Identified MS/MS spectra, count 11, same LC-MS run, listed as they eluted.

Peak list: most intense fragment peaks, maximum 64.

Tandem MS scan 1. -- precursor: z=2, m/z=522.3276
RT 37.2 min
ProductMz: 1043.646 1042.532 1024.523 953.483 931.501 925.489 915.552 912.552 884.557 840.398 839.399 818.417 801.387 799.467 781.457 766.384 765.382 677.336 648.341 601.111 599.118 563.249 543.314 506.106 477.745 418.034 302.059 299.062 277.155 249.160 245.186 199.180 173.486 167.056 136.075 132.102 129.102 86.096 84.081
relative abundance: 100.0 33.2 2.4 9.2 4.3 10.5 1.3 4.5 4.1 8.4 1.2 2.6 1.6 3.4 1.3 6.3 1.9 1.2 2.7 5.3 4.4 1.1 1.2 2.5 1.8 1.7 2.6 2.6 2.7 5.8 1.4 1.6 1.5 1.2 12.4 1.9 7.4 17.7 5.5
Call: KIQKETALL
ID confidence: fairly high, 90%
Molecular formula: C47H86N12O14
Calculated monoisotopic mass: 1042.6386 Da
Mass error: +1.9 ppm
Peak labels: 84.081: imm(K-NH3), 86.096: imm(L/I), 132.102: y1, 245.186: y2, 781.457: b7-H2O, 799.467: b7, 884.557: a8, 912.552: b8, 915.552: y8, 1043.646: parent

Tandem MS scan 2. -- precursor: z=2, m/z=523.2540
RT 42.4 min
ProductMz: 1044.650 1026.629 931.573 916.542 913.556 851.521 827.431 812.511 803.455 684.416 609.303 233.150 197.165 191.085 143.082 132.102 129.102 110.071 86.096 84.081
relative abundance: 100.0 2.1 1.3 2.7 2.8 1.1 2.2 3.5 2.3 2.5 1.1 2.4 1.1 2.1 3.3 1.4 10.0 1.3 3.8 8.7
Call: SMDDHKLSL
ID confidence: fairly high, 90%
Molecular formula: C43H72N12O16S
Calculated monoisotopic mass: 1044.4910 Da
Mass error: +2.3 ppm
Peak labels: 84.081: imm(K-NH3), 86.096: imm(L/I), 110.071: imm(H), 132.102: y1, 191.085: a2, 827.431: y7

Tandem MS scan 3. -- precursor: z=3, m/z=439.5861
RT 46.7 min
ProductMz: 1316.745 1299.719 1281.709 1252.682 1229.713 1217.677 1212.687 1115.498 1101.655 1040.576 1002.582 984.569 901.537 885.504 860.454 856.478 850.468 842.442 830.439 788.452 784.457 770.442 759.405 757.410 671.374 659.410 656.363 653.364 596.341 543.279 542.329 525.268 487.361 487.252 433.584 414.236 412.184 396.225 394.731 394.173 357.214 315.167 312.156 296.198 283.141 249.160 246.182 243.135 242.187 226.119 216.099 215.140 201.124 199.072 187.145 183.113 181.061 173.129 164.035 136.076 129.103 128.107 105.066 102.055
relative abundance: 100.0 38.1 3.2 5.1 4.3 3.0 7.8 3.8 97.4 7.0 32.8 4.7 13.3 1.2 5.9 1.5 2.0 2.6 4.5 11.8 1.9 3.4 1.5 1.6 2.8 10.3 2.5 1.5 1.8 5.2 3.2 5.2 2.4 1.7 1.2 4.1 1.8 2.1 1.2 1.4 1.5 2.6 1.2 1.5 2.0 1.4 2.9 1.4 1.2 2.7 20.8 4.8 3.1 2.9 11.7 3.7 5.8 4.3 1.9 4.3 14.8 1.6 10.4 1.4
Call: SQVTLEGDKLKV
ID confidence: high, 99%
Molecular formula: C57H101N15O20
Calculated monoisotopic mass: 1315.7347 Da
Mass error: +1.3 ppm
Peak labels: 102.055: imm(E), 173.129: int(VT-CO), 183.113: int(VT-H2O), 187.145: int(TL-CO), 199.072: b2-NH3, 201.124: int(VT), 215.140: int(TL), 216.099: b2, 242.187: int(KL), 243.135: int(LE), 246.182: y2, 315.167: b3, 357.214: int(DKL), 394.731: y7^2, 414.236: int(GDKL), 433.584: parent-H2O^3, 487.361: y4, 542.329: y10-H2O^2, 659.410: y6, 770.442: y7-H2O, 788.452: y7, 901.537: y8, 984.569: y9-H2O, 1002.582: y9, 1101.655: y10, 1212.687: y11-NH3, 1229.713: y11, 1316.745: parent

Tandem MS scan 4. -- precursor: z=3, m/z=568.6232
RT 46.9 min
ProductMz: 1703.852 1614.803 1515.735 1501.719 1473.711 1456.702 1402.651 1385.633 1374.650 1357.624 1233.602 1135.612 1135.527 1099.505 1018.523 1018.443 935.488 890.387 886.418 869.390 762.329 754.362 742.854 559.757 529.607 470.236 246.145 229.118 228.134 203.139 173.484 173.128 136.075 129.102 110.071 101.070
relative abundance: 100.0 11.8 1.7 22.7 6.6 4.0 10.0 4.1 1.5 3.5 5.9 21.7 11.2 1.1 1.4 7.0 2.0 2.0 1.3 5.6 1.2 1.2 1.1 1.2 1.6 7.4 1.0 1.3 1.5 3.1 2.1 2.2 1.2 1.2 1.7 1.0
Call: RTPDFHDKYGNAVLA
ID confidence: fairly high, 90%
Molecular formula: C76H114N22O23
Calculated monoisotopic mass: 1702.8427 Da
Mass error: +3.0 ppm
Peak labels: 110.071: imm(H), 136.075: imm(Y), 203.139: y2, 470.236: b4, 742.854: b13-NH3^2, 754.362: b6, 869.390: b7, 1374.650: a12, 1385.633: b12-NH3, 1402.651: b12, 1501.719: b13, 1614.803: b14, 1703.852: parent

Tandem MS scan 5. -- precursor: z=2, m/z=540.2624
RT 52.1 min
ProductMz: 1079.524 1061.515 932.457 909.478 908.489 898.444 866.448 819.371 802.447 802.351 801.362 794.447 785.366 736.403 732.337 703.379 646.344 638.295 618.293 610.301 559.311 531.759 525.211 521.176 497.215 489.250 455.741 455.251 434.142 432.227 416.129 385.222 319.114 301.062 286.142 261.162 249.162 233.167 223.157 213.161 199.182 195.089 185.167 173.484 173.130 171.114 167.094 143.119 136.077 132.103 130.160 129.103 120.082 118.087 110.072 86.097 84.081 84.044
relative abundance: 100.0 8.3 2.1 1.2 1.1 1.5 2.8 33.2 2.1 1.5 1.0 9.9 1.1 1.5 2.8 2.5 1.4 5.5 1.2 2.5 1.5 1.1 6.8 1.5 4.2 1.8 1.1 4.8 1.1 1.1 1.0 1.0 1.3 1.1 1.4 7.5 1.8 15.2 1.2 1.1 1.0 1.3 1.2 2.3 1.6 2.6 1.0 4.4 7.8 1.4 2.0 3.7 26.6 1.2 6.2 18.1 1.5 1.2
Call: FLSNEGHIY
ID confidence: high, 99%
Molecular formula: C50H70N12O15
Calculated monoisotopic mass: 1078.5084 Da
Mass error: +1.7 ppm
Peak labels: 84.044: imm(E-H2O), 86.097: imm(L/I), 110.072: imm(H), 120.082: imm(F), 136.077: imm(Y), 233.167: a2, 261.162: b2, 432.227: y3, 489.250: y4, 618.293: y5, 732.337: y6, 785.366: b7, 801.362: y7-H2O, 802.351: y7-NH3, 819.371: y7, 898.444: b8, 932.457: y8, 1079.524: parent

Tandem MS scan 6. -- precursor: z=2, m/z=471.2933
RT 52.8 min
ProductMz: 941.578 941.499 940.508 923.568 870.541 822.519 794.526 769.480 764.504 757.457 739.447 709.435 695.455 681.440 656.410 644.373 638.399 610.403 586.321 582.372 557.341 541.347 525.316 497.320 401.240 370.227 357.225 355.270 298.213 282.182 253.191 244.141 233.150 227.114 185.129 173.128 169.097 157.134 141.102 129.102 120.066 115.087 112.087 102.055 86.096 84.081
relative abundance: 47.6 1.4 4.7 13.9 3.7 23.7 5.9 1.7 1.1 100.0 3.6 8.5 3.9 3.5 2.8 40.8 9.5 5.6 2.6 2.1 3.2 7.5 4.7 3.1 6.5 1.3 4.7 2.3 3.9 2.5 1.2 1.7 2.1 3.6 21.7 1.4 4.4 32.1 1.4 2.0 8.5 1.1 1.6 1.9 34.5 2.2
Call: ALLSRPALT
ID confidence: high, 99%
Molecular formula: C42H76N12O12
Calculated monoisotopic mass: 940.5706 Da
Mass error: +1.6 ppm
Peak labels: 86.096: imm(L/I), 102.055: y1-H2O, 112.087: imm(R-NH3), 120.066: y1, 141.102: int(PA-CO), 157.134: a2, 169.097: int(PA), 185.129: b2, 233.150: y2, 244.141: int(SR), 282.182: int(PAL), 298.213: b3, 357.225: int(LSR), 370.227: y7-H2O^2, 401.240: y4, 541.347: b5, 557.341: y5, 610.403: a6, 638.399: b6, 644.373: y6, 681.440: a7, 709.435: b7, 739.447: y7-H2O, 757.457: y7, 794.526: a8, 822.519: b8, 870.541: y8, 941.578: parent

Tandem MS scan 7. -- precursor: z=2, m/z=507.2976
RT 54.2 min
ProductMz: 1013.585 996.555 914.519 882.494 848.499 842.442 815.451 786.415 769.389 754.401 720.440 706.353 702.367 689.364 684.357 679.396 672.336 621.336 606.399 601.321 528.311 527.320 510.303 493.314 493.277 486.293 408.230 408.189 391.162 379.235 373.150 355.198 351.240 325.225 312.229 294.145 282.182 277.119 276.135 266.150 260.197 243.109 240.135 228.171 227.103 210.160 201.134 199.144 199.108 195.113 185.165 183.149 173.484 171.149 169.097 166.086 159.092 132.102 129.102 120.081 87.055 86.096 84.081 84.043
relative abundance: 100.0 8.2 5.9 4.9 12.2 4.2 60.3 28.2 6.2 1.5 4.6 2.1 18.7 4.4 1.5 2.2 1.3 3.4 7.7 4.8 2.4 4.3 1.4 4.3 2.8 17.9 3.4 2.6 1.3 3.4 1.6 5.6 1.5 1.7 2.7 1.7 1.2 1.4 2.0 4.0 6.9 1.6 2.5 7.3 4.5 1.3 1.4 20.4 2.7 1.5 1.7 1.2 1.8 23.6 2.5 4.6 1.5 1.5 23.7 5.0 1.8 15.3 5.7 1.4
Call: VVITDPEKL
ID confidence: high, 99%
Molecular formula: C46H80N10O15
Calculated monoisotopic mass: 1012.5805 Da
Mass error: +0.2 ppm
Peak labels: 84.043: imm(E-H2O), 84.081: imm(K-NH3), 86.096: imm(L/I), 132.102: y1, 171.149: a2, 199.144: b2, 260.197: y2, 312.229: b3, 355.198: int(PEK), 408.230: y7^2, 486.293: y4, 601.321: y5, 684.357: y6-H2O, 702.367: y6, 754.401: b7, 815.451: y7, 882.494: b8, 914.519: y8, 1013.585: parent
Likely co-fragmented peptide: KVPPAINQF [z=2] - 166.086: y1, 228.171: b2, 294.145: y2, 325.225: b3, 408.189: y3, 493.314: b5, 606.399: b6, 689.364: y6, 720.440: b7, 786.415: y7, 848.499: b8

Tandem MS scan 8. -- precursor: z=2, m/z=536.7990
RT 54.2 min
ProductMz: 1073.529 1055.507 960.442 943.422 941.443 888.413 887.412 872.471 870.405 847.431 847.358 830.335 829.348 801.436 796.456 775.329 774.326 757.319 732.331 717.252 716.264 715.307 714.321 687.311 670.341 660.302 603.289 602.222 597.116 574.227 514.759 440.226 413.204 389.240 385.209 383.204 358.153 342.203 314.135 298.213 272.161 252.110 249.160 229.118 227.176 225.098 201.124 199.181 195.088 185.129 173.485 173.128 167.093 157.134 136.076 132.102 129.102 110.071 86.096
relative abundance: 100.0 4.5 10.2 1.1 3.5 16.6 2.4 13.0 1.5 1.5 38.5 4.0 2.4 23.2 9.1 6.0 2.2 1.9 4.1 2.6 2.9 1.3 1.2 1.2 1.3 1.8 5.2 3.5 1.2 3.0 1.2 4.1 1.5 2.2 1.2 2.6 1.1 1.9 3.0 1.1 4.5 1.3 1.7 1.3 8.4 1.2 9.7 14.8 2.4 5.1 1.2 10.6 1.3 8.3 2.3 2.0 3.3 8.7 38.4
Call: SLAPTDVKEL
ID confidence: fairly high, 90%
Molecular formula: C47H81N11O17
Calculated monoisotopic mass: 1071.5812 Da
Mass error: +2.1 ppm
Peak labels: 86.096: imm(L/I), 132.102: y1, 173.128: a2, 201.124: b2, 272.161: b3, 314.135: int(PTD), 389.240: y3, 413.204: int(PTDV), 670.341: int(PTDVKE), 801.436: y7, 872.471: y8
Likely co-fragmented peptide: ILDEYGHNL [z=2] - 227.176: b2, 342.203: b3, 383.204: y3, 440.226: y4, 603.289: y5, 732.331: y6, 847.358: y7, 960.442: y8

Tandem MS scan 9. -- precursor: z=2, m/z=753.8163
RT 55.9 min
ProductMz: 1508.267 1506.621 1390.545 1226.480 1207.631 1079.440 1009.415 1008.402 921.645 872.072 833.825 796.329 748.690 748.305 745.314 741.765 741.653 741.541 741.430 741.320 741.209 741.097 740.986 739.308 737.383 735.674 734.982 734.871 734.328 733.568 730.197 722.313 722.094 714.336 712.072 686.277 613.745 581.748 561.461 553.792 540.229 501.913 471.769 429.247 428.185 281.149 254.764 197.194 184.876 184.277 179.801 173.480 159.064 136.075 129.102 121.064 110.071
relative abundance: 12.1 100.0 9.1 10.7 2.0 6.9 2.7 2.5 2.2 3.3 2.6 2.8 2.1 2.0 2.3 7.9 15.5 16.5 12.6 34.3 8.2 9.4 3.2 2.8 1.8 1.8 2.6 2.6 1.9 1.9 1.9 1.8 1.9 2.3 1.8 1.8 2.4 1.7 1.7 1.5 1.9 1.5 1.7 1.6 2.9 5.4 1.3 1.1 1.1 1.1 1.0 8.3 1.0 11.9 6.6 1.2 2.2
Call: KTYGGCEGPDAM(+15.99)YV
ID confidence: fairly high, 90%
Molecular formula: C64H95N15O23S2
Calculated monoisotopic mass: 1505.6167 Da
Mass error: +0.9 ppm
Peak labels: 136.075: imm(Y), 281.149: y2, 428.185: y3, 540.229: b11^2, 613.745: b12^2, 686.277: b13-H2O^2, 739.308: b7, 796.329: b8, 1008.402: b10, 1079.440: b11, 1226.480: b12, 1506.621: parent

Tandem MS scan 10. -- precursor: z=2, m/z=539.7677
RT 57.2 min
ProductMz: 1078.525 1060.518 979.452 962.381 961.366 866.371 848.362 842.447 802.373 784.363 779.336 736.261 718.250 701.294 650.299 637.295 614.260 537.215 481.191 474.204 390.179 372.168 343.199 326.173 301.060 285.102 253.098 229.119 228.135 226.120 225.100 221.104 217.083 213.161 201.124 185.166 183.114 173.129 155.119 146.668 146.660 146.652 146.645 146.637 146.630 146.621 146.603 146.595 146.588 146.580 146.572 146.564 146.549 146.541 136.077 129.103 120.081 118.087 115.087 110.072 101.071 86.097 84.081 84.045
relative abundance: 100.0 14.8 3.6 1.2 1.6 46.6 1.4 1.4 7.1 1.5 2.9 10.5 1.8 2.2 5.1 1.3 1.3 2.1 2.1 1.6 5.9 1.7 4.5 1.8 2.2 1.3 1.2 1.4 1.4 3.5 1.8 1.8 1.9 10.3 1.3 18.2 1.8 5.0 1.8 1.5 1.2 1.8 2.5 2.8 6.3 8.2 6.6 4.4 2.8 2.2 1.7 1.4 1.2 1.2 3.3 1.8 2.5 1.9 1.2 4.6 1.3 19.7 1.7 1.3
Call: VLSEIM(+15.99)HSF
ID confidence: high, 99%
Molecular formula: C48H75N11O15S
Calculated monoisotopic mass: 1077.5165 Da
Mass error: +4.0 ppm
Peak labels: 84.045: imm(E-H2O), 86.097: imm(L/I), 110.072: imm(H), 120.081: imm(F), 185.166: a2, 213.161: b2, 372.168: y3-H2O, 390.179: y3, 537.215: y4, 650.299: y5, 779.336: y6, 802.373: y7-CH4SO, 848.362: y7-H2O, 866.371: y7, 979.452: y8, 1078.525: parent

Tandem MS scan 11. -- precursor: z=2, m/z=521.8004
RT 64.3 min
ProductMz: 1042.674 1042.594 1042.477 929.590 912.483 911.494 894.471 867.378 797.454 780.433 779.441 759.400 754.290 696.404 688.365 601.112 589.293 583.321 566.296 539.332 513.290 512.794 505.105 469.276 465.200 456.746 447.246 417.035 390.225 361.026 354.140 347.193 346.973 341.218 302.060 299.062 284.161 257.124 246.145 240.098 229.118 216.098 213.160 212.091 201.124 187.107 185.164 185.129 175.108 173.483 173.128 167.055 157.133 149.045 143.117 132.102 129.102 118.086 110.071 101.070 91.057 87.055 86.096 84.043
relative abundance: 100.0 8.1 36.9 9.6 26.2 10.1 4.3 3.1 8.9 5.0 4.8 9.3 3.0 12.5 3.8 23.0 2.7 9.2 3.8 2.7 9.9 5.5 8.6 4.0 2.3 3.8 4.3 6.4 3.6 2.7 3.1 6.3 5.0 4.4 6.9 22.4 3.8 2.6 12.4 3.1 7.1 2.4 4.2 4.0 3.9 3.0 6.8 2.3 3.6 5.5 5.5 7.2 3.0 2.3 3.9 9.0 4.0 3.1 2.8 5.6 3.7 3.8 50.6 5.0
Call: VLQQNLTNI
ID confidence: high, 99%
Molecular formula: C45H79N13O15
Calculated monoisotopic mass: 1041.5819 Da
Mass error: +4.2 ppm
Peak labels: 84.043: imm(Q-NH3), 86.096: imm(L/I), 87.055: imm(N), 101.070: imm(Q), 132.102: y1, 185.164: a2, 213.160: b2, 229.118: y2-NH3, 246.145: y2, 341.218: b3, 347.193: y3, 469.276: b4, 512.794: parent-H2O^2, 513.290: parent-NH3^2, 566.296: b5-NH3, 583.321: b5, 696.404: b6, 779.441: b7-H2O, 797.454: b7, 894.471: b8-NH3, 911.494: b8, 1042.594: parent

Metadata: Sample source (organism): Homo sapiens. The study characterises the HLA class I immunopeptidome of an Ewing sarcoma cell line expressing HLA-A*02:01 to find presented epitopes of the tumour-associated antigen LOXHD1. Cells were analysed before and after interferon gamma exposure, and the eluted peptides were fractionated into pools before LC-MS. The sample: run type: fraction series; strain: SK-N-MC expressing HLA-A*02:01; material: cells; health: Ewing sarcoma; treatment: untreated; extract: HLA class I peptides (bb7.2 immunoprecipitation); fraction: 8. Which protease was used? None; the peptides were measured undigested. The instrument in this experiment was Orbitrap Fusion.